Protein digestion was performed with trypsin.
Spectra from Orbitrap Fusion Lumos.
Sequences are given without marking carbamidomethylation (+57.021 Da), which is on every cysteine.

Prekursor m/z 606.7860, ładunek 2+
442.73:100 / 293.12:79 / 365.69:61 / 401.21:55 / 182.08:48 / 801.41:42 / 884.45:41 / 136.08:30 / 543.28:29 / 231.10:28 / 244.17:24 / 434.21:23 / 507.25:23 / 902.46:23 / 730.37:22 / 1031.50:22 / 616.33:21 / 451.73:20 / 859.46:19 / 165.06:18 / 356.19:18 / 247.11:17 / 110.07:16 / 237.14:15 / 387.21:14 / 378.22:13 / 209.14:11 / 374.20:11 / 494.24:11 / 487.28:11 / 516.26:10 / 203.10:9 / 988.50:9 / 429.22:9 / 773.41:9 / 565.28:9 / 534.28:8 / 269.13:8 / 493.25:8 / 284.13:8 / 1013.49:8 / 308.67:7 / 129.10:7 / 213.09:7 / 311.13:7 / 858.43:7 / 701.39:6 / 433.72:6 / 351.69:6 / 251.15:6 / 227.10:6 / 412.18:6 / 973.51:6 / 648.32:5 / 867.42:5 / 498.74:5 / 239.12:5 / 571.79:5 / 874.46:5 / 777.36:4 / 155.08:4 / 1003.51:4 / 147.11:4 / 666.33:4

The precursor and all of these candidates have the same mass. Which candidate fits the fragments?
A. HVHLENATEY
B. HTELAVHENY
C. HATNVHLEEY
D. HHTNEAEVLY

Pick A, HVHLENATEY. The number of matched b and y ions is 16 for A, 4 for B, 8 for C and 3 for D.

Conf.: 99%
Assignments:
110.07 Imm-H
136.08 Imm-Y
182.08 y(1)
203.10 internal TE-CO
209.14 a(2)
213.09 internal TE-H2O
231.10 internal TE
237.14 b(2)
251.15 internal HL
293.12 y(2)-H2O
308.67 b(5)^2
311.13 y(2)
356.19 b(3)-H2O
365.69 b(6)^2
374.20 b(3)
401.21 b(7)^2
412.18 y(3)
442.73 b(8)-H2O^2
451.73 b(8)^2
487.28 b(4)
494.24 internal HLEN
507.25 b(9)-H2O^2
516.26 b(9)^2
616.33 b(5)
730.37 b(6)
773.41 a(7)
801.41 b(7)
874.46 a(8)
884.45 b(8)-H2O
902.46 b(8)
1003.51 a(9)
1013.49 b(9)-H2O
1031.50 b(9)